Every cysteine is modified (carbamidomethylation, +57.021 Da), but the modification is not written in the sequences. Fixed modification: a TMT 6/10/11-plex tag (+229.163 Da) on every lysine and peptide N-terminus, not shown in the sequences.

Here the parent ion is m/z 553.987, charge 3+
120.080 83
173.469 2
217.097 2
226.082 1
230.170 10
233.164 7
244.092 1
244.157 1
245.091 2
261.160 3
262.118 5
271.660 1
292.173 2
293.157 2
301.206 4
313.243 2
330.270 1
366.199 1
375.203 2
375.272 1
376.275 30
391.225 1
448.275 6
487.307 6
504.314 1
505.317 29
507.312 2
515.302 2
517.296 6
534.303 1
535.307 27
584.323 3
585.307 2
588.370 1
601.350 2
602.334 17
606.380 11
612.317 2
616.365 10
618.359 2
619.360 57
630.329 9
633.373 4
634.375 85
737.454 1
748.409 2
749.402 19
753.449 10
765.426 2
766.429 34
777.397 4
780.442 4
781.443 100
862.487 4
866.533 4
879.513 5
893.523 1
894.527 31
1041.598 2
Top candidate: AFSVFLFNEK
ID confidence: very high, 99%
Modifications: only the fixed ones; Matched intensity: 91%; Bonds covered: 9 of 9; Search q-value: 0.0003; Species: Chaetomium thermophilum; Precursor neutral mass: 1658.939 Da
Peak assignments: {"120.080": "imm(F)", "226.082": "int. NE-H2O", "230.170": "intact tag", "233.164": "int. FL-CO", "244.092": "int. NE", "244.157": "y2-H2O++", "261.160": "int. FL", "262.118": "int. FN", "301.206": "b1", "375.203": "y4-NH3++", "376.275": "y1", "448.275": "b2", "487.307": "y2-H2O", "505.317": "y2", "507.312": "a3", "517.296": "b3-H2O", "535.307": "b3", "601.350": "y3-H2O", "602.334": "y3-NH3", "606.380": "a4", "616.365": "b4-H2O", "619.360": "y3", "634.375": "b4", "749.402": "y4-NH3", "753.449": "a5", "766.429": "y4", "781.443": "b5", "862.487": "y5-NH3", "866.533": "a6", "879.513": "y5", "894.527": "b6", "1041.598": "b7"}

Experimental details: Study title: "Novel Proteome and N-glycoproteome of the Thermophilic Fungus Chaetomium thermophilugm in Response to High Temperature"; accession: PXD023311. The sample was prepared from Thermochaetoides thermophila. Conditions of this sample: strain: CGMCC 3.17990; material: mycelium; medium: CCM medium; time: 3 days growth; temperature: 30, 50 and 55 °C mixed in one TMT set; fraction: 7. The sample was digested using trypsin. Instrument = Q Exactive Plus; fragmentation = HCD.